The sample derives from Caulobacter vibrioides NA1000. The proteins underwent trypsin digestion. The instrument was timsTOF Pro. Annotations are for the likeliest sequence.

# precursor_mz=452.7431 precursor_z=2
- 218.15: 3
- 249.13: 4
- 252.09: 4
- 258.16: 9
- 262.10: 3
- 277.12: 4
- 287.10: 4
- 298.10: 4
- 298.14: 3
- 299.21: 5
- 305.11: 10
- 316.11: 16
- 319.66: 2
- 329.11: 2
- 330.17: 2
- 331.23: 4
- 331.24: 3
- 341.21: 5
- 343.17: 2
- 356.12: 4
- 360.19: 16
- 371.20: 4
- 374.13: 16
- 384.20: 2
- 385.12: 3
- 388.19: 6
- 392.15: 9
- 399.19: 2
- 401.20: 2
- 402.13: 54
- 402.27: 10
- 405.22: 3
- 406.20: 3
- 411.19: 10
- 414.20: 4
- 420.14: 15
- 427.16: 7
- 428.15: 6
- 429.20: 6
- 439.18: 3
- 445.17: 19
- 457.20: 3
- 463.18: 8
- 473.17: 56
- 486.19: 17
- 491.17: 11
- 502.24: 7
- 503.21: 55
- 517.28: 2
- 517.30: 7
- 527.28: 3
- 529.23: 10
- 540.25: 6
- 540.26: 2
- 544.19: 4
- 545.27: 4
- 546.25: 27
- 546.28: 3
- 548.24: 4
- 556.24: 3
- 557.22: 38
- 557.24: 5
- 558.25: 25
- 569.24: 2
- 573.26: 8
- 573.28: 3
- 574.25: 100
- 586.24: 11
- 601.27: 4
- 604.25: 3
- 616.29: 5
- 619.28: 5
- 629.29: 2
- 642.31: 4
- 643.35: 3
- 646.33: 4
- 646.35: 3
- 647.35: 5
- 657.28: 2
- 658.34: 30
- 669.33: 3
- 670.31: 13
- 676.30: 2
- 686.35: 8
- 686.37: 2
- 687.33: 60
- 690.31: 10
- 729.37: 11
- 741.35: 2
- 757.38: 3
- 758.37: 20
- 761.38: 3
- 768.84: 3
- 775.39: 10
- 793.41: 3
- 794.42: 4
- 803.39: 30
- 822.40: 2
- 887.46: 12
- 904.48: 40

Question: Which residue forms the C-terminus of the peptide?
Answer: K, lysine.

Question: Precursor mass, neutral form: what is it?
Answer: The value is 903.472 Da, the product of (m/z − 1.00728) and 2.

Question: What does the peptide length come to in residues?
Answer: It has 8 residues.

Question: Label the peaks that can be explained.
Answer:
331.24 → y3
360.19 → a3
388.19 → b3
401.20 → int(LTDA)
402.27 → y4
503.21 → b4
517.30 → y5
546.25 → a5
556.24 → b5-18
574.25 → b5
758.37 → b7
904.48 → prec

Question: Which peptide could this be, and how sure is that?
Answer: [+42.0106]-MLTDAALK
Chance of being right: 85%

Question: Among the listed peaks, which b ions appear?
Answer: b3, b4, b5 and b7.

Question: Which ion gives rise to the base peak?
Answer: At m/z 574.25: b5, corresponding to the first 5 residues (MLTDA), charge 1+.

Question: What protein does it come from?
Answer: Integrase (B7Z12_18130, A0A258CUT4), residues 1 to 8.

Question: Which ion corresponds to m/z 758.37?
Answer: m/z 758.37 is assigned as b7, that is, the first 7 residues (MLTDAAL), charge 1+.